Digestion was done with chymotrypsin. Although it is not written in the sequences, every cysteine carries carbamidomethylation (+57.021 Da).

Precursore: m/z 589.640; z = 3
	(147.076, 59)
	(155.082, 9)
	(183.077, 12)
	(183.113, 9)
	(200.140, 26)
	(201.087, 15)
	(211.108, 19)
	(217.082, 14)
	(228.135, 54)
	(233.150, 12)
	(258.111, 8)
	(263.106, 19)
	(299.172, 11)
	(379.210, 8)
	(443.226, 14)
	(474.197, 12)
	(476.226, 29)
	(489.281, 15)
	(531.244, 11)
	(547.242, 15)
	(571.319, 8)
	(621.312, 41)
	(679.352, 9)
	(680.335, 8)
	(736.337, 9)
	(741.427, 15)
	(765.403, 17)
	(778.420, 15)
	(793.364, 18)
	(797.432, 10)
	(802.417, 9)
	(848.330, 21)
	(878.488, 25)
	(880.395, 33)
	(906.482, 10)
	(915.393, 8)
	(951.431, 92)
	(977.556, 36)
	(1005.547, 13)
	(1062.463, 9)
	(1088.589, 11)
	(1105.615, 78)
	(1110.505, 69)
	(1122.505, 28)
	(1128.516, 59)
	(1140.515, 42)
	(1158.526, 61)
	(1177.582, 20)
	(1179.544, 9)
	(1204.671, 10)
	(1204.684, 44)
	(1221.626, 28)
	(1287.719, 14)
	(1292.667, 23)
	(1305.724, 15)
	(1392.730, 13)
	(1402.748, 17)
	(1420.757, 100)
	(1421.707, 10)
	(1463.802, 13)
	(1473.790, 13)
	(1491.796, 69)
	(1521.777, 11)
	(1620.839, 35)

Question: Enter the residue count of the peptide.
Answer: Residues: 18.

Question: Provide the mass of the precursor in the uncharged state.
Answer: Mass (neutral) 1765.898 Da, computed as (m/z − 1.00728) × 3.

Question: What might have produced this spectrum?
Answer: AKGADKAVHVQVTDAEAG (prob. 99%)

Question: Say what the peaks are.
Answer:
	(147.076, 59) y2
	(155.082, 9) n/a
	(183.077, 12) AE-H2O internal
	(183.113, 9) b2-NH3
	(200.140, 26) b2
	(201.087, 15) AE internal
	(211.108, 19) n/a
	(217.082, 14) TD internal
	(228.135, 54) VQ internal
	(233.150, 12) n/a
	(258.111, 8) y3-H2O
	(263.106, 19) n/a
	(299.172, 11) n/a
	(379.210, 8) n/a
	(443.226, 14) b5
	(474.197, 12) n/a
	(476.226, 29) n/a
	(489.281, 15) b10^2
	(531.244, 11) n/a
	(547.242, 15) n/a
	(571.319, 8) b6
	(621.312, 41) n/a
	(679.352, 9) n/a
	(680.335, 8) n/a
	(736.337, 9) n/a
	(741.427, 15) b8
	(765.403, 17) n/a
	(778.420, 15) n/a
	(793.364, 18) n/a
	(797.432, 10) n/a
	(802.417, 9) b16-NH3^2
	(848.330, 21) n/a
	(878.488, 25) b9
	(880.395, 33) n/a
	(906.482, 10) n/a
	(915.393, 8) n/a
	(951.431, 92) n/a
	(977.556, 36) b10
	(1005.547, 13) n/a
	(1062.463, 9) n/a
	(1088.589, 11) b11-NH3
	(1105.615, 78) b11
	(1110.505, 69) n/a
	(1122.505, 28) n/a
	(1128.516, 59) n/a
	(1140.515, 42) n/a
	(1158.526, 61) n/a
	(1177.582, 20) n/a
	(1179.544, 9) n/a
	(1204.671, 10) n/a
	(1204.684, 44) b12
	(1221.626, 28) n/a
	(1287.719, 14) b13-H2O
	(1292.667, 23) n/a
	(1305.724, 15) b13
	(1392.730, 13) n/a
	(1402.748, 17) b14-H2O
	(1420.757, 100) b14
	(1421.707, 10) y14-H2O
	(1463.802, 13) a15
	(1473.790, 13) b15-H2O
	(1491.796, 69) b15
	(1521.777, 11) n/a
	(1620.839, 35) b16

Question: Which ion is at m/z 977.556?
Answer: The ion b10 accounts for m/z 977.556: the first 10 residues (AKGADKAVHV), charge 1+.

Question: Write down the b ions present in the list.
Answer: b2, b5, b6, b8, b9, b10, b11, b12, b13, b14, b15 and b16.

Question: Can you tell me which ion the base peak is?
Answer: The signal at m/z 1420.757 is annotated b14: the first 14 residues (AKGADKAVHVQVTD), charge 1+.